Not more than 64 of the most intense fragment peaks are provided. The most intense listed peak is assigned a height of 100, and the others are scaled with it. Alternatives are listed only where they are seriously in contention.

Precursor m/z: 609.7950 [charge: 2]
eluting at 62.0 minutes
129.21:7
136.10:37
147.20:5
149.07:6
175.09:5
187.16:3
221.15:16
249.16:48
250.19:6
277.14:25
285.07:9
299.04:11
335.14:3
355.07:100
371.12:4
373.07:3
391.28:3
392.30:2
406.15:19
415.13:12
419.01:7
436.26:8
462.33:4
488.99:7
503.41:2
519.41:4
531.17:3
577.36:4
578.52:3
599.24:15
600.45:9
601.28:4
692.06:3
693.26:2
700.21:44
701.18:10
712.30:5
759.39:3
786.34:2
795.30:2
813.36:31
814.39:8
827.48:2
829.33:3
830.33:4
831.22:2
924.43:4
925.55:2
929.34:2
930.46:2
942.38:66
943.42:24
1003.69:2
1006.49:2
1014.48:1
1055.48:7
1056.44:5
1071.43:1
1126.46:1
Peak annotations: y(1) +R 175.09; y(2) +C(cam) 335.14; y(3) +T 436.26; y(4) +Y 599.24; y(5) +T 700.21; y(6) +I 813.36; y(7) +E 942.38; y(8) +L 1055.48; b(2) +YL 277.14; b(3) +E 406.15; y(6)-H2O 795.30; y(7)-H2O 924.43; a(2) 249.16; y(5) 13C 701.18; y(6) 13C 814.39; y(7)-H2O 13C 925.55; y(7) 13C 943.42; y(8) 13C 1056.44
Sequences that fit:
- YLEITYTC(cam)R (prob. 0.99)
Modifications: carbamidomethylation on C8
Chemical formula: C54H83N13O17S
Explained intensity: 51%
Bond coverage: 8 of 8
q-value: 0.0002
Source protein: Uncharacterized protein LOC571939 precursor (LRBL, A7MBZ3)
Residues: 206-214
Neutral mass: 1217.575 Da

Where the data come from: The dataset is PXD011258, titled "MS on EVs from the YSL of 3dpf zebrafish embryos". The origin of the sample is Danio rerio. Protease: trypsin. Note that the data were acquired on LTQ Orbitrap with HCD fragmentation. Fragment m/z values are accurate only to about 0.5.